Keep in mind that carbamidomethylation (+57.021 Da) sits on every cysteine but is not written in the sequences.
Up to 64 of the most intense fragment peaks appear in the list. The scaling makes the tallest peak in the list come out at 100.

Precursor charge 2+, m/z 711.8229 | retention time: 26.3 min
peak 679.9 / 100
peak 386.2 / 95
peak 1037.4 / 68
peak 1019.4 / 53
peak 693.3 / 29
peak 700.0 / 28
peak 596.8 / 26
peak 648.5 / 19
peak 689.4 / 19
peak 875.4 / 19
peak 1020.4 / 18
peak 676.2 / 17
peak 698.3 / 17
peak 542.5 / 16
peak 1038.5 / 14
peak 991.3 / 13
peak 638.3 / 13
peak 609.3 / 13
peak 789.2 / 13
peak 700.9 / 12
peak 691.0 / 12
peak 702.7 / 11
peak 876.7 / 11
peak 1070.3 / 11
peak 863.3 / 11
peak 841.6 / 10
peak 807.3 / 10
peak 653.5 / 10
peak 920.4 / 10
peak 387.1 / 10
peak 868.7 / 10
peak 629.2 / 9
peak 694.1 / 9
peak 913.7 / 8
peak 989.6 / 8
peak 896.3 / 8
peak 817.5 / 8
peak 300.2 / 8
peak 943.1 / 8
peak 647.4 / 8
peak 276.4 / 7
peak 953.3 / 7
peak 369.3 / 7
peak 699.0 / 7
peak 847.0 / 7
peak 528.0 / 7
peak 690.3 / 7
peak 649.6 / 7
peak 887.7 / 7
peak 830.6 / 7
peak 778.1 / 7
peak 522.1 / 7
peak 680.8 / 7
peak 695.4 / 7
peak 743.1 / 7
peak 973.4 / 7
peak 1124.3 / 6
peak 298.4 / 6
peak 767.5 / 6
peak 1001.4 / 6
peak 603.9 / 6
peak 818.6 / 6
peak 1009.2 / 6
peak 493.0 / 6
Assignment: ETMGEGEFGVPNR (confident, 99%)
Mods: none
Molecular formula: C59H91N17O22S
Calculated mass: 1421.6245 Da
Mass error: +4.7 ppm
Explained intensity: 39%
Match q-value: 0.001
Organism: Trypanosoma brucei
Measured neutral mass: 1421.631 Da
Residues whose order the peaks leave open: M3-E5, G6-E7, F8-V10, P11-R13
Fragment assignments:
386.2 → y3
387.1 → y3 13C
596.8 → y11^2+
647.4 → y12^2+
689.4 → y6
690.3 → y6 13C
702.7 → prec-18^2+
863.3 → b8-18
875.4 → y8
920.4 → b9-18
1019.4 → b10-18
1020.4 → b10-18 13C
1037.4 → b10
1038.5 → b10 13C

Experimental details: The sample was taken from Trypanosoma brucei. Sample details: material: cell lysate; treatment: affinity pull-down with TbUMSBP2 bait; extract: high-salt eluate, SDS-PAGE gel band, tryptic digest. Enzymatic digestion was performed using trypsin. Fragment spectra were generated by CID and measured on LTQ Orbitrap. Fragment m/z values are accurate only to about 0.5.